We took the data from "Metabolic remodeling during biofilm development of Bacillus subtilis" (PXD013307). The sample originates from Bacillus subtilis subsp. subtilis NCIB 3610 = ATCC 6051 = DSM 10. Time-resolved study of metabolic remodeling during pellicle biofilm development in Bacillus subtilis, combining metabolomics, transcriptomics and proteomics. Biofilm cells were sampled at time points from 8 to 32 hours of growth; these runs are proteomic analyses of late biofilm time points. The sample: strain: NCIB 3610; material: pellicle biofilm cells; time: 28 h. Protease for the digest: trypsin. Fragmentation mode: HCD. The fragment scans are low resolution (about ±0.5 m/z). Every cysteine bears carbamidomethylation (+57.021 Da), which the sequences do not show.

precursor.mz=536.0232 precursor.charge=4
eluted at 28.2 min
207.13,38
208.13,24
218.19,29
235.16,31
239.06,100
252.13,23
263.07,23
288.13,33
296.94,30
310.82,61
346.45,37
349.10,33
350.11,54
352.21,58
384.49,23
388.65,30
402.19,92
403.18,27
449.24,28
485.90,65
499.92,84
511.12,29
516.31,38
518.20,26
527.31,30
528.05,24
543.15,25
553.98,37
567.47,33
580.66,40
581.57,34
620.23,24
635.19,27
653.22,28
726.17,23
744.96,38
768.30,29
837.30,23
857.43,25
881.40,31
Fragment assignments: 218.19 y2, 239.06 b2, 310.82 b5++, 352.21 b3, 402.19 y4, 403.18 y4 13C, 499.92 b9++, 516.31 y5, 553.98 y15+++, 620.23 b5, 635.19 y17+++ or y6-H2O, 653.22 y6, 726.17 y13++, 744.96 b13++, 768.30 y7, 881.40 y8
Sequence: THLMHAIGHYVIDHNPSAK [99%]
Monoisotopic mass: 2140.0636 Da; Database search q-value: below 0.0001; Species: Bacillus subtilis; Precursor neutral mass: 2140.064 Da